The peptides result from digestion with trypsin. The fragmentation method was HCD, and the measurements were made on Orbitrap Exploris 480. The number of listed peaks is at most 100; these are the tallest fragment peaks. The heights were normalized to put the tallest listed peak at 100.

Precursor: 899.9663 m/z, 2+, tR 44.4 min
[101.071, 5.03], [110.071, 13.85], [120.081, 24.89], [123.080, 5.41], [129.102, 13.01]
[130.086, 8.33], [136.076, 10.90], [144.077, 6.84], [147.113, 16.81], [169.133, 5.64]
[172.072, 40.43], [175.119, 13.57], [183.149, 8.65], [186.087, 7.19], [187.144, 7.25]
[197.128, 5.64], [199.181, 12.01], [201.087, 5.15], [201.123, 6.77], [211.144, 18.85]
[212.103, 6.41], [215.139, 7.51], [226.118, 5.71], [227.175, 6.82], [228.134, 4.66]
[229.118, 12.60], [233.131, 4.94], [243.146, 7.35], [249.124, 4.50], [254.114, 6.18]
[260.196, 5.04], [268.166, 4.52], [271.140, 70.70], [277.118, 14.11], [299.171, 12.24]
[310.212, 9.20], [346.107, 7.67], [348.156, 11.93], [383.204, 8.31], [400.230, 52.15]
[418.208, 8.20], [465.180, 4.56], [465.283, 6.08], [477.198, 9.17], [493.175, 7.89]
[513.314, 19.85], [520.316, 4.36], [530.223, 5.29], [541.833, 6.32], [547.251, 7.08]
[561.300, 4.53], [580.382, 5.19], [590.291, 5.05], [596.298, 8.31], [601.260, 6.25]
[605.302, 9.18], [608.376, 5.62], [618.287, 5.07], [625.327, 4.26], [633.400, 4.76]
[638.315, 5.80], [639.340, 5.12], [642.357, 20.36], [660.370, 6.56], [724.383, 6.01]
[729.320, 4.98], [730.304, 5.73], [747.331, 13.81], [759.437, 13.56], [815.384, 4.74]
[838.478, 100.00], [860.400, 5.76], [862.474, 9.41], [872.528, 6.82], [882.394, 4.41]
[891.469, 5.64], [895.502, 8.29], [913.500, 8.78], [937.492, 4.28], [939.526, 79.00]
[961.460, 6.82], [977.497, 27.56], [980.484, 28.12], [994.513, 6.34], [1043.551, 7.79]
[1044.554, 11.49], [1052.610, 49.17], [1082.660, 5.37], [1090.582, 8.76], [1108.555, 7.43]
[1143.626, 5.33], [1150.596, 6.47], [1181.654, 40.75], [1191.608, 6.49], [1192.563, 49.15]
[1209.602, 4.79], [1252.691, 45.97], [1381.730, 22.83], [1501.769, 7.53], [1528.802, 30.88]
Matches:
  NGVFEAEITPVEIPQR (confident, 99%)
Modified residues: none
Molecular formula: C80H127N21O26
Calculated mass: 1797.9261 Da
Matched intensity: 63%
Marked peaks:
| m/z | ion |
|---|---|
| 838.48 | y(7) |
| 939.53 | y(8) |
| 271.14 | b(3) |
| 400.23 | y(3) |
| 1052.61 | y(9) |
| 1252.69 | y(11) |
| 1181.65 | y(10) |
| 172.07 | b(2) |
| 1528.80 | y(13) |
| 120.08 | imm(F) |
| 1381.73 | y(12) |
| 642.36 | y(5) |
| 513.31 | y(4) |
| 211.14 | int. IP |
| 277.12 | int. FE |
| 747.33 | b(7) |
| 175.12 | y(1) |
| 229.12 | int. VE |
| 348.16 | int. FEA |
| 477.20 | int. FEAE |
| 183.15 | int. IP-CO |
| 383.20 | y(3)-NH3 |
| 418.21 | b(4) |
| 215.14 | int. IT |
| 243.15 | a(3) |
| 187.14 | int. IT-CO |
| 547.25 | b(5) |
| 144.08 | a(2) |
| 961.46 | b(9) |
| 201.12 | int. VE-CO |
| 601.26 | b(6)-NH3 |
| 254.11 | b(3)-NH3 |
| 730.30 | b(7)-NH3 |
| 226.12 | int. PQ |
| 169.13 | int. PV-CO |
| 197.13 | int. PV |
| 530.22 | b(5)-NH3 |
| 201.09 | int. EA |
| 618.29 | b(6) |
| 590.29 | a(6) |
| 101.07 | imm(Q) |
| 729.32 | b(7)-H2O |
| 249.12 | int. FE-CO |
| 625.33 | y(5)-NH3 |